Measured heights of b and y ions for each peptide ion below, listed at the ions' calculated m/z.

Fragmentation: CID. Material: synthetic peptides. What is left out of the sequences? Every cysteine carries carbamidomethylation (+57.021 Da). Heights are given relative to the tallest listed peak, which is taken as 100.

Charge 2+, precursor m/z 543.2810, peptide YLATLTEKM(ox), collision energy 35
166.053	4	y1
277.155	45	b2
294.148	5	y2
348.192	15	b3
405.207	6	y7++
423.191	9	y3
449.239	10	b4
460.758	1	b8++
461.749	1	y8++
524.238	42	y4
562.324	9	b5
637.323	21	y5
663.371	4	b6
738.370	36	y6
792.414	5	b7
809.407	100	y7
920.509	15	b8
922.491	3	y8

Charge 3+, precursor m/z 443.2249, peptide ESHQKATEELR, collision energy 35
288.203	100	y2
417.246	100	y3
423.738	100	y7++
487.767	100	y8++
546.288	100	y4
556.296	100	y9++
647.336	100	y5

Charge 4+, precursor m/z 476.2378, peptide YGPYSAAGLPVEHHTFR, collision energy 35
341.510	17	y8+++
379.205	1	y9+++
398.212	4	y10+++
421.891	10	y11+++
445.570	1	y12+++
463.236	1	y7++
511.762	100	y8++
561.286	10	y15+++
568.240	5	b5
580.294	2	y16+++
596.815	26	y10++
632.333	9	y11++
639.277	8	b6
710.314	2	b7
767.336	21	b8
880.420	2	b9

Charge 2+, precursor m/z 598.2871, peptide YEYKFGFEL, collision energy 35
261.145	2	y2
292.639	4	b4++
293.113	45	b2
408.213	2	y3
456.177	9	b3
465.234	1	y4
468.219	2	b7++
532.740	43	b8++
584.271	5	b4
612.303	7	y5
731.340	4	b5
740.398	14	y6
788.361	4	b6
903.461	100	y7
935.430	10	b7
1032.504	5	y8
1064.472	11	b8

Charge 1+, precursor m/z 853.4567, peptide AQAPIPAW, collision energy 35
271.140	5	b3
276.134	4	y2
368.193	3	b4
373.187	85	y3
481.277	75	b5
486.271	4	y4
578.330	3	b6
583.324	100	y5
649.367	86	b7
654.361	35	y6